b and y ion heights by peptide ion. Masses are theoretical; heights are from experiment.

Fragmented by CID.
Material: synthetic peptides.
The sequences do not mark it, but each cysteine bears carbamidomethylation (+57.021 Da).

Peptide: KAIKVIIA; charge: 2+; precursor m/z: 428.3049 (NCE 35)
- m_z 200.139 int 3.7 label b2
- m_z 203.139 int 21.9 label y2
- m_z 313.223 int 34.2 label b3
- m_z 316.223 int 2.4 label y3
- m_z 327.239 int 7.3 label b6++
- m_z 364.257 int 2.4 label y7++
- m_z 383.781 int 100.0 label b7++
- m_z 415.292 int 3.7 label y4
- m_z 441.318 int 4.9 label b4
- m_z 540.387 int 18.3 label b5
- m_z 543.386 int 6.1 label y5
- m_z 653.471 int 42.7 label b6
- m_z 656.471 int 19.5 label y6
- m_z 727.508 int 53.7 label y7
- m_z 766.555 int 7.3 label b7

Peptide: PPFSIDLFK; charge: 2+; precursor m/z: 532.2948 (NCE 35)
- m_z 195.113 int 3.0 label b2
- m_z 261.650 int 3.0 label y4++
- m_z 294.181 int 15.0 label y2
- m_z 318.192 int 2.0 label y5++
- m_z 342.181 int 7.0 label b3
- m_z 361.708 int 2.0 label y6++
- m_z 407.265 int 47.0 label y3
- m_z 429.213 int 5.0 label b4
- m_z 435.242 int 7.0 label y7++
- m_z 483.768 int 100.0 label y8++
- m_z 522.292 int 66.0 label y4
- m_z 542.297 int 6.0 label b5
- m_z 635.376 int 6.0 label y5
- m_z 657.324 int 53.0 label b6
- m_z 722.408 int 17.0 label y6
- m_z 770.408 int 18.0 label b7
- m_z 869.477 int 17.0 label y7
- m_z 917.477 int 21.0 label b8
- m_z 966.529 int 34.0 label y8

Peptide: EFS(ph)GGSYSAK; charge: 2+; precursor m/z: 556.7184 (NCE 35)
- m_z 218.150 int 14.0 label y2
- m_z 277.118 int 21.0 label b2
- m_z 278.142 int 4.0 label y5++
- m_z 335.164 int 2.0 label y7++
- m_z 418.663 int 100.0 label y8++
- m_z 444.117 int 9.0 label b3
- m_z 468.245 int 8.0 label y4
- m_z 492.197 int 15.0 label y9++
- m_z 501.138 int 8.0 label b4
- m_z 612.299 int 3.0 label y6
- m_z 669.320 int 4.0 label y7
- m_z 808.255 int 1.0 label b7
- m_z 836.319 int 76.0 label y8
- m_z 966.324 int 4.0 label b9
- m_z 983.387 int 5.0 label y9

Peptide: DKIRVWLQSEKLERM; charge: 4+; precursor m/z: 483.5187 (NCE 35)
- m_z 150.058 int 1.0 label y1
- m_z 226.132 int 5.0 label y5+++
- m_z 244.129 int 1.0 label b2
- m_z 274.647 int 3.0 label y4++
- m_z 306.159 int 2.0 label y2
- m_z 338.694 int 3.0 label y5++
- m_z 399.735 int 2.0 label b6++
- m_z 435.202 int 8.0 label y3
- m_z 446.731 int 19.0 label y7++
- m_z 461.930 int 2.0 label b11+++
- m_z 499.624 int 2.0 label b12+++
- m_z 510.761 int 5.0 label y8++
- m_z 513.314 int 2.0 label b4
- m_z 520.306 int 3.0 label b8++
- m_z 525.621 int 12.0 label y12+++
- m_z 548.286 int 14.0 label y4
- m_z 563.822 int 100.0 label b9++
- m_z 567.303 int 10.0 label y9++
- m_z 594.672 int 11.0 label b14+++
- m_z 606.014 int 6.0 label y14+++
- m_z 612.383 int 1.0 label b5
- m_z 628.343 int 2.0 label b10++
- m_z 660.342 int 3.0 label y10++
- m_z 676.381 int 4.0 label y5
- m_z 692.391 int 2.0 label b11++
- m_z 709.877 int 2.0 label y11++
- m_z 892.456 int 1.0 label y7

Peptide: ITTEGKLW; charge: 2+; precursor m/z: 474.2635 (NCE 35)
- m_z 205.097 int 16.0 label y1
- m_z 215.139 int 36.0 label b2
- m_z 367.198 int 24.0 label y6++
- m_z 417.721 int 4.0 label y7++
- m_z 445.229 int 8.0 label b4
- m_z 446.276 int 4.0 label y3
- m_z 503.298 int 24.0 label y4
- m_z 630.346 int 4.0 label b6
- m_z 632.340 int 16.0 label y5
- m_z 733.388 int 100.0 label y6
- m_z 743.430 int 24.0 label b7
- m_z 834.436 int 12.0 label y7

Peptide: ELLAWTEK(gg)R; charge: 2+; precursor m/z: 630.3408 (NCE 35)
- m_z 243.134 int 17.0 label b2
- m_z 356.218 int 16.0 label b3
- m_z 417.257 int 33.0 label y2
- m_z 427.255 int 13.0 label b4
- m_z 452.735 int 11.0 label y6++
- m_z 509.277 int 31.0 label y7++
- m_z 543.285 int 3.0 label b8++
- m_z 546.299 int 36.0 label y3
- m_z 565.819 int 7.0 label y8++
- m_z 613.334 int 32.0 label b5
- m_z 647.347 int 100.0 label y4
- m_z 714.382 int 8.0 label b6
- m_z 833.426 int 86.0 label y5
- m_z 843.425 int 3.0 label b7
- m_z 904.464 int 52.0 label y6
- m_z 1017.548 int 11.0 label y7
- m_z 1085.563 int 5.0 label b8
- m_z 1130.632 int 2.0 label y8

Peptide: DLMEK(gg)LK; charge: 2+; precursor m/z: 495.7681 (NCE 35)
- m_z 147.113 int 3.0 label y1
- m_z 229.118 int 35.0 label b2
- m_z 260.197 int 10.0 label y2
- m_z 316.192 int 2.0 label y4++
- m_z 360.159 int 12.0 label b3
- m_z 381.713 int 42.0 label y5++
- m_z 438.255 int 31.0 label y6++
- m_z 502.335 int 22.0 label y3
- m_z 631.377 int 72.0 label y4
- m_z 731.339 int 9.0 label b5
- m_z 762.418 int 100.0 label y5
- m_z 844.423 int 14.0 label b6

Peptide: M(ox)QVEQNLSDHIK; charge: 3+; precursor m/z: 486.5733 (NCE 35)
- m_z 147.113 int 2.0 label y1
- m_z 199.132 int 1.0 label y3++
- m_z 260.197 int 5.0 label y2
- m_z 276.101 int 12.0 label b2
- m_z 300.161 int 6.0 label y5++
- m_z 356.703 int 9.0 label y6++
- m_z 375.170 int 14.0 label b3
- m_z 397.256 int 4.0 label y3
- m_z 413.725 int 7.0 label y7++
- m_z 477.754 int 9.0 label y8++
- m_z 504.212 int 11.0 label b4
- m_z 512.283 int 9.0 label y4
- m_z 542.275 int 21.0 label y9++
- m_z 591.809 int 37.0 label y10++
- m_z 599.315 int 100.0 label y5
- m_z 632.271 int 12.0 label b5
- m_z 656.304 int 12.0 label b11++
- m_z 712.399 int 15.0 label y6
- m_z 746.314 int 43.0 label b6
- m_z 826.442 int 5.0 label y7
- m_z 859.398 int 1.0 label b7

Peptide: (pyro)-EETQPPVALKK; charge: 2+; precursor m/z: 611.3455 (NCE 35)
- m_z 241.082 int 2.0 label b2
- m_z 275.208 int 2.0 label y2
- m_z 342.130 int 9.0 label b3
- m_z 376.755 int 3.0 label y7++
- m_z 388.292 int 1.0 label y3
- m_z 459.329 int 7.0 label y4
- m_z 470.188 int 4.0 label b4
- m_z 491.308 int 4.0 label y9++
- m_z 538.293 int 1.0 label b10++
- m_z 567.241 int 1.0 label b5
- m_z 655.450 int 8.0 label y6
- m_z 752.503 int 100.0 label y7
- m_z 763.362 int 2.0 label b7
- m_z 834.399 int 2.0 label b8
- m_z 947.483 int 1.0 label b9
- m_z 1075.578 int 2.0 label b10

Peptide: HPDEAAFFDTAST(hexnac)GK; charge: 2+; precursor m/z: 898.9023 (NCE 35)
- m_z 767.378 int 1.0 label y6
- m_z 797.339 int 100.0 label b13++
- m_z 1030.427 int 2.0 label b9
- m_z 1447.659 int 1.0 label y12
- m_z 1562.686 int 3.0 label y13
- m_z 1593.670 int 7.0 label b13